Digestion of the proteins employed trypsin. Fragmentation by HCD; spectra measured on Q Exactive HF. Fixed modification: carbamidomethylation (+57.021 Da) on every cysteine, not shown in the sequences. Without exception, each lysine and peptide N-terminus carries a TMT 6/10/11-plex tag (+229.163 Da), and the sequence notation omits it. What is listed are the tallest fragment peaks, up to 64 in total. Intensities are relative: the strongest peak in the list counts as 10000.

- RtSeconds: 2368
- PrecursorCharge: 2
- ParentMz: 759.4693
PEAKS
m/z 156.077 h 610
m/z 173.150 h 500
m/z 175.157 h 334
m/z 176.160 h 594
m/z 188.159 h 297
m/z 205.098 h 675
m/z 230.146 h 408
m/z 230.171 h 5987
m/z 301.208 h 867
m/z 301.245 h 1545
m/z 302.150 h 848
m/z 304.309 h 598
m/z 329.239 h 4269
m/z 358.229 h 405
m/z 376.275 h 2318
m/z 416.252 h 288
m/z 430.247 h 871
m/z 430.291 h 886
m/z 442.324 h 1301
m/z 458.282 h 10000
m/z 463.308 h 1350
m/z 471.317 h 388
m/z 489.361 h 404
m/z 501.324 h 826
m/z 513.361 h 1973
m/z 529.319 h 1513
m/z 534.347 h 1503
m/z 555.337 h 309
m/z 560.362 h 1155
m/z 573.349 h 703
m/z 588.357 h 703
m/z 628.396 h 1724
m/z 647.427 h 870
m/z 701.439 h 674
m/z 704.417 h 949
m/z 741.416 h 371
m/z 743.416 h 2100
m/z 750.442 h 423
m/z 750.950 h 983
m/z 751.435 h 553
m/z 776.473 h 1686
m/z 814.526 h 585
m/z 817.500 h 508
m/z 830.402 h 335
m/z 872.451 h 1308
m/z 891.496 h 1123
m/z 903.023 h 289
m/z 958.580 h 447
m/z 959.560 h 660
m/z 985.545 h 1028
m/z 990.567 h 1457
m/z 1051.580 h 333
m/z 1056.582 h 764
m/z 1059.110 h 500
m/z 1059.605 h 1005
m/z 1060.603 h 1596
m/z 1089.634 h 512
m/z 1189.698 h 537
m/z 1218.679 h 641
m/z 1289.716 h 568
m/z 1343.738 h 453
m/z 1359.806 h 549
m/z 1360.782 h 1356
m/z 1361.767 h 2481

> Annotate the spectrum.
  376.275 y1+ +K
  463.308 y2+ +S
  560.362 y3+ +P
  704.417 y5+ +GS
  817.500 y6+ +L
  1189.698 y10+
  329.239 b1+ +V
  430.291 b2+ +T
  501.324 b3+ +A
  588.357 b4+ +S
  701.439 b5+ +L
  814.526 b6+ +L
  958.580 b8+ +GS
  301.245 a1+
  750.950 parent-NH3++
  230.171 intact tag

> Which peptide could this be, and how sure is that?
1) VTASLLGSPSK [0.99]
Another precursor seems to contribute: AEVVDEIASK [z=2] - b3+ 529.319, y3+ 534.347, y4+ 647.427, b5+ 743.416, y5+ 776.473, y6+ 891.496, b7+ 985.545, y7+ 990.567, b8+ 1056.582, y8+ 1089.634, y9+ 1218.679